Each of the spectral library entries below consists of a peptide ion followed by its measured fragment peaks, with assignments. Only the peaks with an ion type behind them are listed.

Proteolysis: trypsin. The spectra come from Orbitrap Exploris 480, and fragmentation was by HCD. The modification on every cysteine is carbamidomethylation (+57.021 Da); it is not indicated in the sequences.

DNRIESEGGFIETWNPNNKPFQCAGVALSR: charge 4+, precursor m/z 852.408
<peaks>
> mz[120.081] = 387 = Imm-F
> mz[159.091] = 492 = Imm-W
> mz[175.118] = 49 = y1
> mz[212.103] = 78 = int(NP)
> mz[243.131] = 59 = int(IE)
> mz[260.139] = 59 = int(TW-CO)
> mz[262.151] = 59 = y2
> mz[288.134] = 74 = int(TW)
> mz[301.129] = 78 = int(WN)
> mz[326.145] = 98 = int(NPN)
> mz[375.234] = 48 = y3
> mz[446.271] = 165 = y4
> mz[454.240] = 161 = int(PNNK)
> mz[479.714] = 49 = b9^2
> mz[553.248] = 114 = b10^2
> mz[553.618] = 117 = y15^3
> mz[602.361] = 223 = y6
> mz[603.307] = 59 = y11^2
> mz[609.791] = 50 = b11^2
> mz[628.304] = 101 = b5
> mz[667.355] = 43 = y12^2
> mz[673.398] = 148 = y7
> mz[724.377] = 54 = y13^2
> mz[781.398] = 85 = y14^2
> mz[808.870] = 99 = b14-H2O^2
> mz[821.413] = 97 = y15-NH3^2
> mz[829.924] = 1000 = y15^2
> mz[833.429] = 203 = y8
> mz[844.381] = 130 = b7
> mz[878.433] = 113 = y16-NH3^2
> mz[886.945] = 409 = y16^2
> mz[901.397] = 52 = b8
> mz[958.421] = 316 = b9
> mz[961.487] = 70 = y9
> mz[971.470] = 44 = y17-NH3^2
> mz[979.985] = 167 = y17^2
> mz[1030.509] = 202 = y18^2
> mz[1077.495] = 93 = a10
> mz[1086.024] = 64 = y19-H2O^2
> mz[1086.523] = 105 = y19-NH3^2
> mz[1095.029] = 174 = y19^2
> mz[1105.489] = 654 = b10
> mz[1108.557] = 58 = y10
> mz[1151.572] = 54 = y20^2
> mz[1190.578] = 62 = a11
> mz[1205.607] = 786 = y11
> mz[1218.572] = 224 = b11
> mz[1333.704] = 45 = y12
> mz[1347.616] = 196 = b12
> mz[1430.653] = 119 = b13-H2O
> mz[1448.660] = 147 = b13
> mz[1748.779] = 46 = b15
</peaks>
Reliability: 0.99

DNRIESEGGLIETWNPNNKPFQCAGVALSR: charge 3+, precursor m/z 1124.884
<peaks>
> mz[159.091] = 137 = Imm-W
> mz[175.119] = 49 = y1
> mz[212.103] = 54 = int(NP)
> mz[243.146] = 39 = int(NK)
> mz[262.150] = 46 = y2
> mz[326.146] = 66 = int(NPN)
> mz[375.233] = 44 = y3
> mz[386.178] = 37 = b3
> mz[446.271] = 88 = y4
> mz[454.240] = 172 = int(PNNK)
> mz[536.258] = 35 = b10^2
> mz[592.799] = 41 = b11^2
> mz[602.360] = 61 = y6
> mz[603.308] = 66 = y11^2
> mz[628.304] = 73 = b5
> mz[667.356] = 76 = y12^2
> mz[673.397] = 49 = y7
> mz[707.844] = 37 = b13^2
> mz[724.379] = 45 = y13^2
> mz[821.413] = 76 = y15-NH3^2
> mz[829.924] = 439 = y15^2
> mz[833.427] = 91 = y8
> mz[844.378] = 74 = b7
> mz[886.943] = 100 = y16^2
> mz[958.421] = 44 = b9
> mz[961.486] = 64 = y9
> mz[979.985] = 41 = y17^2
> mz[1030.508] = 64 = y18^2
> mz[1071.504] = 145 = b10
> mz[1076.009] = 38 = b19-NH3^2
> mz[1086.542] = 287 = y29^3
> mz[1095.032] = 47 = y19^2
> mz[1108.549] = 50 = y10
> mz[1118.879] = 57 = prec-H2O^3
> mz[1119.210] = 272 = prec-NH3^3
> mz[1184.587] = 155 = b11
> mz[1205.607] = 1000 = y11
> mz[1265.128] = 40 = y23^2
> mz[1313.631] = 166 = b12
> mz[1333.704] = 59 = y12
> mz[1373.174] = 39 = y25^2
> mz[1396.669] = 45 = b13-H2O
> mz[1414.680] = 124 = b13
> mz[1447.742] = 43 = y13
> mz[1599.774] = 46 = b29^2
> mz[1600.759] = 134 = b14
> mz[1658.839] = 174 = y15
> mz[1697.788] = 42 = b15-NH3
> mz[1714.800] = 335 = b15
> mz[1772.892] = 37 = y16
</peaks>
Reliability: 0.99

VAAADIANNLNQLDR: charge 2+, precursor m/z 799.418
<peaks>
> mz[115.086] = 34 = int(AA-CO)
> mz[143.081] = 75 = int(AA)
> mz[143.118] = 156 = a2
> mz[171.112] = 385 = b2
> mz[175.119] = 208 = y1
> mz[201.123] = 36 = int(DI-CO)
> mz[214.119] = 43 = int(AAA)
> mz[229.118] = 27 = int(DI)
> mz[242.150] = 367 = b3
> mz[258.108] = 195 = int(AAD)
> mz[285.192] = 49 = a4
> mz[290.146] = 87 = y2
> mz[300.154] = 52 = int(ADI)
> mz[313.186] = 75 = b4
> mz[329.145] = 163 = int(AAAD)
> mz[357.177] = 49 = int(QLD)
> mz[371.192] = 77 = int(AADI)
> mz[400.219] = 26 = a5
> mz[403.229] = 84 = y3
> mz[410.203] = 76 = b5-H2O
> mz[413.213] = 18 = int(IANN)
> mz[428.213] = 242 = b5
> mz[523.286] = 18 = b6-H2O
> mz[531.288] = 63 = y4
> mz[541.298] = 68 = b6
> mz[612.335] = 22 = b7
> mz[628.303] = 28 = y5-NH3
> mz[645.331] = 213 = y5
> mz[758.415] = 142 = y6
> mz[855.432] = 28 = y7-NH3
> mz[872.457] = 201 = y7
> mz[969.474] = 75 = y8-NH3
> mz[986.500] = 532 = y8
> mz[1040.510] = 139 = y9-NH3
> mz[1057.536] = 1000 = y9
> mz[1153.595] = 39 = y10-NH3
> mz[1170.621] = 284 = y10
> mz[1268.622] = 65 = y11-NH3
> mz[1285.648] = 408 = y11
> mz[1339.662] = 27 = y12-NH3
> mz[1356.685] = 184 = y12
> mz[1410.690] = 19 = y13-NH3
> mz[1427.722] = 125 = y13
> mz[1498.754] = 20 = y14
</peaks>
Reliability: 0.99